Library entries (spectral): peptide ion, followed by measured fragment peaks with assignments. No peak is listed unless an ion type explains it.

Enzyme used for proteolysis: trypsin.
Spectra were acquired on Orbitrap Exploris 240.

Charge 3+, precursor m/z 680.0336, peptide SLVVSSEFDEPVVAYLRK
159.113(31) internal-VS-CO
169.133(46) internal-PV-CO
171.149(242) internal-VV-CO
173.128(999) a2+
187.108(65) internal-VS
189.087(30) internal-SE-CO
197.128(30) internal-PV
199.144(112) internal-VV
201.123(975) b2+
217.082(109) internal-SE
245.077(50) internal-DE
263.103(56) internal-FD
286.103(139) internal-SSE-H2O
300.192(467) b3+
303.213(49) y2+
304.114(106) internal-SSE
364.150(38) internal-SEF
374.135(50) internal-EFD-H2O
392.145(77) internal-EFD
399.260(40) b4+
403.182(36) internal-VSSE
416.298(61) y3+
451.183(35) internal-SSEF
473.297(87) y8++
479.177(52) internal-SEFD
528.813(75) y9-H2O++
537.820(33) y9++
579.360(160) y4+
595.333(40) y10++
650.398(316) y5+
668.868(102) y11++
733.386(63) y12++
749.466(255) y6+
776.903(78) y13++
811.413(37) y14-H2O++
820.419(247) y14++
848.535(70) y7+
869.953(209) y15++
919.491(40) y16++
919.991(53) y16++ 13C
928.565(41) y8-NH3+
945.587(999) y8+
1056.625(41) y9-H2O+
1074.630(243) y9+
1189.657(337) y10+
1336.726(208) y11+
1465.773(48) y12+
1552.793(36) y13+
1639.846(47) y14+
Confidence: 0.99